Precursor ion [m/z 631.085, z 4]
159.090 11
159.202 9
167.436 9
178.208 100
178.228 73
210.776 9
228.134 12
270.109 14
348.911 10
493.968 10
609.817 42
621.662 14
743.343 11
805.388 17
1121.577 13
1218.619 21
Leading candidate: LNALLHALNEVDPGDWQK(gg)FVK
Probability correct: 50%
Other possibilities: LNALLHALNEVDPGDWQKFVK(gg) (prob. 10%)
The fragments leave the site open.
Precursor neutral mass: 2520.311 Da
Annotation for the first candidate: y8 1121.577; y9 1218.619; y9^2 609.817; b2 228.134; internal DPG 270.109; imm(W) 159.090

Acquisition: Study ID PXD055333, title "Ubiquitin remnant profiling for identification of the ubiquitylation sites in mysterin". organism=Homo sapiens. Recorded for this sample: strain: HEK293T; material: cells; genotype: mysterin RING finger mutant (H4014N) overexpression; extract: K-ε-GG ubiquitin remnant peptide enrichment. The digesting enzyme was trypsin. MS/MS on Orbitrap Fusion Lumos, fragmentation by HCD.